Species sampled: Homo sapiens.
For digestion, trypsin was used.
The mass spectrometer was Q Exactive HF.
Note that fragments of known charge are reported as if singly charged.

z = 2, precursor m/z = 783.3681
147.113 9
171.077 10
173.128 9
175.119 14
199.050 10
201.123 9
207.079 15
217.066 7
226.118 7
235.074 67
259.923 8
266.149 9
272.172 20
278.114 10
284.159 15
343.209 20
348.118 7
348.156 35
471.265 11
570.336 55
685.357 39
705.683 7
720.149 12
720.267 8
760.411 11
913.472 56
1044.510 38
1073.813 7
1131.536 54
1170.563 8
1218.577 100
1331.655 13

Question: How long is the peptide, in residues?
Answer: Its length is 14 residues.

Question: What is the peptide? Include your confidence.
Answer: M[+15.9949]SLSSMEVDVQAPR, probability 0.99

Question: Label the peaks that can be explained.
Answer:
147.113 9 ?
171.077 10 b2-CH4SO
173.128 9 int. SL-CO
175.119 14 y1
199.050 10 ?
201.123 9 int. SL
207.079 15 a2
217.066 7 b2-H2O
226.118 7 ?
235.074 67 b2
259.923 8 ?
266.149 9 ?
272.172 20 y2
278.114 10 ?
284.159 15 b3-CH4SO
343.209 20 y3
348.118 7 ?
348.156 35 b3
471.265 11 y4
570.336 55 y5
685.357 39 y6
705.683 7 ?
720.149 12 ?
720.267 8 ?
760.411 11 ?
913.472 56 y8
1044.510 38 y9
1073.813 7 ?
1131.536 54 y10
1170.563 8 ?
1218.577 100 y11
1331.655 13 y12

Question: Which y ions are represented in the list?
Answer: y1, y2, y3, y4, y5, y6, y8, y9, y10, y11 and y12.

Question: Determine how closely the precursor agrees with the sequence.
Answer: The deviation from the calculated m/z of 783.3685 is -0.6 ppm.